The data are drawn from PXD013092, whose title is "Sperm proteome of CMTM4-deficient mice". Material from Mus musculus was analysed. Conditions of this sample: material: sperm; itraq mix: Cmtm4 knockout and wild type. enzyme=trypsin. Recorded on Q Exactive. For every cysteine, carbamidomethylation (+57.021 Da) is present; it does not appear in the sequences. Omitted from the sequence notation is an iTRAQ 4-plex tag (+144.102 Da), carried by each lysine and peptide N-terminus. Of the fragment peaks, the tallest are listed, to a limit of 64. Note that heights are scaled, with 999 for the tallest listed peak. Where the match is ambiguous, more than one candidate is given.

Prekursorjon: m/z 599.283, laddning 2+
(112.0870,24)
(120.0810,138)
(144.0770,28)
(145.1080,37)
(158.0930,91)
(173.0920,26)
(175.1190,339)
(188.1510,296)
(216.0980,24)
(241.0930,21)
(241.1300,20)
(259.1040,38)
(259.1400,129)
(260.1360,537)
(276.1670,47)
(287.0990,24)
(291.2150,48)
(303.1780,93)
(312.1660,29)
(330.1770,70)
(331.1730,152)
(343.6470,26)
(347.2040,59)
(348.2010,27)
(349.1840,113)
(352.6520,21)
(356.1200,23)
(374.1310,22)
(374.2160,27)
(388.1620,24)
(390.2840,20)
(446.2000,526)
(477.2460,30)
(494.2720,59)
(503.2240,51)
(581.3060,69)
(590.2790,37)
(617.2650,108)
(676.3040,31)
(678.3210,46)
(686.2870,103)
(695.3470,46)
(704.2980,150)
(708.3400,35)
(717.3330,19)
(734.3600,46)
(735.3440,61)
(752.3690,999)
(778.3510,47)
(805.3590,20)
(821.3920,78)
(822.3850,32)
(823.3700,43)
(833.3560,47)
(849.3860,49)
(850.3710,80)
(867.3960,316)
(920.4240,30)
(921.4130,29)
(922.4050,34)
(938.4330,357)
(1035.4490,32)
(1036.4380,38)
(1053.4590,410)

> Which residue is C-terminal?
It is arginine (R).

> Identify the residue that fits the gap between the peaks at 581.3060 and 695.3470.
The gap comes to 114.0410. The residue that fits is asparagine (N), residue mass 114.0429.

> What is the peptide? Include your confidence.
1. DAN(+0.98)GNSFATR (prob. 99%)

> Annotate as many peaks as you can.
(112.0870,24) immonium R-NH3
(120.0810,138) immonium F
(144.0770,28) n/a
(145.1080,37) cleaved tag
(158.0930,91) y(1)-NH3
(173.0920,26) int(AT)
(175.1190,339) y(1)
(188.1510,296) n/a
(216.0980,24) n/a
(241.0930,21) int(GNS-H2O)
(241.1300,20) n/a
(259.1040,38) int(GNS)
(259.1400,129) y(2)-NH3
(260.1360,537) b(1)
(276.1670,47) y(2)
(287.0990,24) int(N(+0.98)GN)
(291.2150,48) n/a
(303.1780,93) a(2)
(312.1660,29) n/a
(330.1770,70) y(3)-NH3
(331.1730,152) b(2)
(343.6470,26) n/a
(347.2040,59) y(3)
(348.2010,27) n/a
(349.1840,113) n/a
(352.6520,21) n/a
(356.1200,23) n/a
(374.1310,22) int(N(+0.98)GNS)
(374.2160,27) n/a
(388.1620,24) n/a
(390.2840,20) n/a
(446.2000,526) b(3)
(477.2460,30) y(4)-NH3
(494.2720,59) y(4)
(503.2240,51) b(4)
(581.3060,69) y(5)
(590.2790,37) precursor-H2O++
(617.2650,108) b(5)
(676.3040,31) a(6)
(678.3210,46) y(6)-NH3
(686.2870,103) b(6)-H2O
(695.3470,46) y(6)
(704.2980,150) b(6)
(708.3400,35) n/a
(717.3330,19) n/a
(734.3600,46) y(7)-H2O
(735.3440,61) y(7)-NH3
(752.3690,999) y(7)
(778.3510,47) n/a
(805.3590,20) n/a
(821.3920,78) n/a
(822.3850,32) n/a
(823.3700,43) n/a
(833.3560,47) b(7)-H2O
(849.3860,49) y(8)-H2O
(850.3710,80) y(8)-NH3
(867.3960,316) y(8)
(920.4240,30) y(9)-H2O
(921.4130,29) y(9)-NH3
(922.4050,34) b(8)
(938.4330,357) y(9)
(1035.4490,32) n/a
(1036.4380,38) n/a
(1053.4590,410) n/a

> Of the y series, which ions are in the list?
y1, y2, y3, y4, y5, y6, y7, y8 and y9.

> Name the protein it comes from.
Small ribosomal subunit protein eS4 (Rps4x, P62702), residues 212 to 221.

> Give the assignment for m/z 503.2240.
The ion at m/z 503.2240 is b(4), corresponding to the first 4 residues (DANG), charge 1+.